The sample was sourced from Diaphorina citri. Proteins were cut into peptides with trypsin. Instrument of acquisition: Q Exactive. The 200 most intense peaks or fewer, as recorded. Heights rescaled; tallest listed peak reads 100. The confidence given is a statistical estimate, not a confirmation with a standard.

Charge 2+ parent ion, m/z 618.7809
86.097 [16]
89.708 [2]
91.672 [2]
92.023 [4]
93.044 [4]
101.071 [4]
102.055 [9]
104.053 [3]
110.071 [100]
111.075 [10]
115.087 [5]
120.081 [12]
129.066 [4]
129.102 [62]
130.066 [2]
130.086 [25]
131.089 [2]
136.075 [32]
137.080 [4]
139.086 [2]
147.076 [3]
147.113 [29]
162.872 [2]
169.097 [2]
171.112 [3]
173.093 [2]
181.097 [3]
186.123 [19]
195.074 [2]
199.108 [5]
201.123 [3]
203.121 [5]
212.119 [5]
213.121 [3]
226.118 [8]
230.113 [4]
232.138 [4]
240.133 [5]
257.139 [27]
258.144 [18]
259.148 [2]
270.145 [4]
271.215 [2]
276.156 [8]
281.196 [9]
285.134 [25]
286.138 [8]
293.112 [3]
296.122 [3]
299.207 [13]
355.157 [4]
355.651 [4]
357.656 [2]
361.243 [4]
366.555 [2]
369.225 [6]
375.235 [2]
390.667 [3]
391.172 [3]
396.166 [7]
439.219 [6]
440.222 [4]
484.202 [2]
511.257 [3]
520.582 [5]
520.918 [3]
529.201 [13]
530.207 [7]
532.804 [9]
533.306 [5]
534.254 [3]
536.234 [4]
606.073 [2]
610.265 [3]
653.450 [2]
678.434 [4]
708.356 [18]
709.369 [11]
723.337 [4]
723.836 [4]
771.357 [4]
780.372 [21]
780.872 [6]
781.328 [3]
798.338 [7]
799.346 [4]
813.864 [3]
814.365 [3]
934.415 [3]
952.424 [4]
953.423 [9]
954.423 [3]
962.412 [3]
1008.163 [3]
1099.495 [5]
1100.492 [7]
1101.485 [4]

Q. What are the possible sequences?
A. HFEDPTAYEK (99%)

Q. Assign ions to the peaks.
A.
  102.06 imm E
  110.07 imm H
  111.08 imm H isotope
  120.08 imm F
  129.10 y1-H2O
  130.09 y1-NH3
  131.09 y1-NH3 isotope
  136.08 imm Y
  137.08 imm Y isotope
  147.11 y1
  171.11 PT-CO internal
  173.09 TA internal
  181.10 PT-H2O internal
  199.11 PT internal
  257.14 a2
  258.14 y2-H2O
  259.15 y2-H2O isotope
  270.15 PTA internal
  276.16 y2
  285.13 b2
  286.14 b2 isotope
  293.11 YE internal
  390.67 b7-H2O^2+
  396.17 b3-H2O
  439.22 y3
  529.20 b4
  530.21 b4 isotope
  610.27 p-NH3^2+
  708.36 y6
  798.34 b7
  799.35 b7 isotope
  934.42 y8-H2O
  952.42 y8
  1099.50 y9
  1100.49 y9 isotope